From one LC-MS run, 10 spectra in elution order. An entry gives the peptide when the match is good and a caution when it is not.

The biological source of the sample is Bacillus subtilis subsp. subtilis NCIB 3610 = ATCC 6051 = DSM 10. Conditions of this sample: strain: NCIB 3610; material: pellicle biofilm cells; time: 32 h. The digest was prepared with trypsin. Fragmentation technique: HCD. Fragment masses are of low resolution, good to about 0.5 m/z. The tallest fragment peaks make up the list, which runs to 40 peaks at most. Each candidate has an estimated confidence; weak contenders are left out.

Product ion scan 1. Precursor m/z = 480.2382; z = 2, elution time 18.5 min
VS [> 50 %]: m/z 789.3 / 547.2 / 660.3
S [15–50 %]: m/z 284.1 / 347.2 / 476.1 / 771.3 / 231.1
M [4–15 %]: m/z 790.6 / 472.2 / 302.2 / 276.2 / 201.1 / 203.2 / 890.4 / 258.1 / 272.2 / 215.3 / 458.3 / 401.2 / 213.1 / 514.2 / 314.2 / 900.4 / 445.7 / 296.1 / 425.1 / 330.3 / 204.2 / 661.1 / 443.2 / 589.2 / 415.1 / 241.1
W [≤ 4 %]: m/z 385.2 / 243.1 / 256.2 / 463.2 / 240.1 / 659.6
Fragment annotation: no assignments
Proposed peptide: unidentified

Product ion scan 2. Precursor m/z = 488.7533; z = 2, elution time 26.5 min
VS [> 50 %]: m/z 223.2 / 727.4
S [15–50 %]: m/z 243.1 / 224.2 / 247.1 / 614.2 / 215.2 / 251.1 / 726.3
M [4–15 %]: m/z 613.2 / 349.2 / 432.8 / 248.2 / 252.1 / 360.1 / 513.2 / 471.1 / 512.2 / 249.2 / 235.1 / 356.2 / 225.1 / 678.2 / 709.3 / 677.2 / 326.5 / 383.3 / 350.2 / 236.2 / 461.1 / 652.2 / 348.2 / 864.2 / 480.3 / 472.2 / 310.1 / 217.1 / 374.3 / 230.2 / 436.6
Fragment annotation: 349.2 -> y3 | 512.2 -> y4 | 613.2 -> y5 | 726.3 -> y6 | 251.1 -> b2 | 230.2 -> y2-H2O | 709.3 -> y6-NH3 | 223.2 -> a2
Proposed peptide: SYLTYTTK - 90%
Modifications: none
Monoisotopic mass: 975.4913 Da
Organism: Bacillus subtilis

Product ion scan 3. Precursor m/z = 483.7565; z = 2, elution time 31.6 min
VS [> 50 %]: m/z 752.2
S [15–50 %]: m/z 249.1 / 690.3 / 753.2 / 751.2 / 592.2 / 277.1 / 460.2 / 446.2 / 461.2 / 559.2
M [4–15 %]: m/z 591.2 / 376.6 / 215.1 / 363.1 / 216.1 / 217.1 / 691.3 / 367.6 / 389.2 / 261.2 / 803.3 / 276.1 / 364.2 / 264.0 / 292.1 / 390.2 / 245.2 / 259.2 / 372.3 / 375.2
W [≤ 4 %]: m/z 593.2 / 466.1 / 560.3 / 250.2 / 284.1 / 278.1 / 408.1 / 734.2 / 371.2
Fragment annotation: 261.2 -> y2 | 389.2 -> y3 | 446.2 -> y4 | 559.2 -> y5 | 690.3 -> y6 | 277.1 -> b2 | 408.1 -> b3 | 371.2 -> y3-H2O | 259.2 -> b2-H2O | 249.1 -> a2 | 691.3 -> y6 iso1
Proposed peptide: YLMLGQNK - 98%
Modifications: none
Monoisotopic mass: 965.5004 Da
Organism: Bacillus subtilis

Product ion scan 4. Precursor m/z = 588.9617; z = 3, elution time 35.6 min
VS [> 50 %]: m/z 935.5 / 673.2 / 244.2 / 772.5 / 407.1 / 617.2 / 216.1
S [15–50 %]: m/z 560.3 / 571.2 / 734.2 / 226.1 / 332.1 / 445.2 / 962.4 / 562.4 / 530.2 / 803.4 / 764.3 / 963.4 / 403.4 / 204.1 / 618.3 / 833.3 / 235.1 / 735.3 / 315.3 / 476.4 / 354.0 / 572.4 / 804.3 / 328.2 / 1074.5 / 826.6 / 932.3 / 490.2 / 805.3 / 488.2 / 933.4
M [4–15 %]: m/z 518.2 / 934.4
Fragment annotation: 530.2 -> y4 | 617.2 -> y5 | 803.4 -> y6 | 932.3 -> y7 | 826.6 -> y13++ | 571.2 -> b5 | 734.2 -> b6 | 833.3 -> b7 | 962.4 -> b8 | 572.4 -> b5 iso1 | 735.3 -> b6 iso1 | 804.3 -> y6 iso1
Proposed peptide: IADRDYVEWSNLQR - 98%
Modifications: none
Monoisotopic mass: 1763.8591 Da
Organism: Bacillus subtilis

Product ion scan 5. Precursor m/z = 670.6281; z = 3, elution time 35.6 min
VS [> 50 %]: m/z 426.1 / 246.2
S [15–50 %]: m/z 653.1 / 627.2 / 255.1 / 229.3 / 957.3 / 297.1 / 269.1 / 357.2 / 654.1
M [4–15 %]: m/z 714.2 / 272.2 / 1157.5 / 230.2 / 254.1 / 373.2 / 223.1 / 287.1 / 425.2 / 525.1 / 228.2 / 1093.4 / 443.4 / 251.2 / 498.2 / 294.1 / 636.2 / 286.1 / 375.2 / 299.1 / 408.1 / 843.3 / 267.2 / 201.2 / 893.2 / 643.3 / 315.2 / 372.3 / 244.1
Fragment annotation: no assignments
Proposed peptide: none found

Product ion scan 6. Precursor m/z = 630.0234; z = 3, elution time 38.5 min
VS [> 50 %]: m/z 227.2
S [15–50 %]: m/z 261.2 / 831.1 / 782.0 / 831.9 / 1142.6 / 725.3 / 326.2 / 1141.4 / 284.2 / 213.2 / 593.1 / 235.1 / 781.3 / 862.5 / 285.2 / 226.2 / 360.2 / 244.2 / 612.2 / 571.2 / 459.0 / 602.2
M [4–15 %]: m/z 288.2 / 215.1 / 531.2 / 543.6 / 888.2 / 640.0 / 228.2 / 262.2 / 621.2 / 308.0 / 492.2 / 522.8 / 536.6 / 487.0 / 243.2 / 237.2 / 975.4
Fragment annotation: no assignments
Proposed peptide: no reliable match

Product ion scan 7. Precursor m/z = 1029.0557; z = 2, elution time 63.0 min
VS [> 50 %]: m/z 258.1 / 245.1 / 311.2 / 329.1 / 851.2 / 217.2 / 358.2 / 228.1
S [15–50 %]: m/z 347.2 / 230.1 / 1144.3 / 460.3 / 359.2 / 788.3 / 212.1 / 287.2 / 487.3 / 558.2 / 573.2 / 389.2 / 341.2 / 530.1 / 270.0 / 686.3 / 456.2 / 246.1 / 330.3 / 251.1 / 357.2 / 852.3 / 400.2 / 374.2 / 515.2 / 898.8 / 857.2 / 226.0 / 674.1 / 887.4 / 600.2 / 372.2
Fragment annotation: no assignments
Proposed peptide: not identified

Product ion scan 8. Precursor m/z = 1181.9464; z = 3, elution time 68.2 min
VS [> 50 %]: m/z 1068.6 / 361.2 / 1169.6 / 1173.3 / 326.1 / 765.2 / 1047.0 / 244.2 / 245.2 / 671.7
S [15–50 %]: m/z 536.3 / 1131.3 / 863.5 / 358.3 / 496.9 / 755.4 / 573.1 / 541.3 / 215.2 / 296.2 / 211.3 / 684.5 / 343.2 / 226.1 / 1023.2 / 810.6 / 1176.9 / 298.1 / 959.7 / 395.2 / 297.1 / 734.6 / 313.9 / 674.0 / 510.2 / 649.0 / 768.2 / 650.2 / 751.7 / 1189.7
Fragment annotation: no assignments
Proposed peptide: no reliable match

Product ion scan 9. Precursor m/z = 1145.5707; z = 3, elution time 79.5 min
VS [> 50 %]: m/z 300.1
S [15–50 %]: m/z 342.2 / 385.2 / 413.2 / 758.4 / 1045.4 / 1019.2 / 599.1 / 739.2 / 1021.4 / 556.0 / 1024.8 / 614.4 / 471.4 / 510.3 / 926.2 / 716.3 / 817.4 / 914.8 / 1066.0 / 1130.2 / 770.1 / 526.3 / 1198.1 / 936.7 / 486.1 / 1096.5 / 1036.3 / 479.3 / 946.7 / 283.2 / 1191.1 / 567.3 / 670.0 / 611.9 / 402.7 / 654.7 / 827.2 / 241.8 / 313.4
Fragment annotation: no assignments
Proposed peptide: no peptide assigned

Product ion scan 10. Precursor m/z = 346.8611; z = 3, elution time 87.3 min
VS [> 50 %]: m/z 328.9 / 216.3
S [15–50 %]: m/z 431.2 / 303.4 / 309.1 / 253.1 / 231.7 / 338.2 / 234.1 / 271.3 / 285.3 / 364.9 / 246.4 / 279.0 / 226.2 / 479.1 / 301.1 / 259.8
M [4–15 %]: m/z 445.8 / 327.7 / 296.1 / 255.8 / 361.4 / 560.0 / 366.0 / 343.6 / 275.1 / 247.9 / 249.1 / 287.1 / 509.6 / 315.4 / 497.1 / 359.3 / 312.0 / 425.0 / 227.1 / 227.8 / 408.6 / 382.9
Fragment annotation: no assignments
Proposed peptide: no reliable match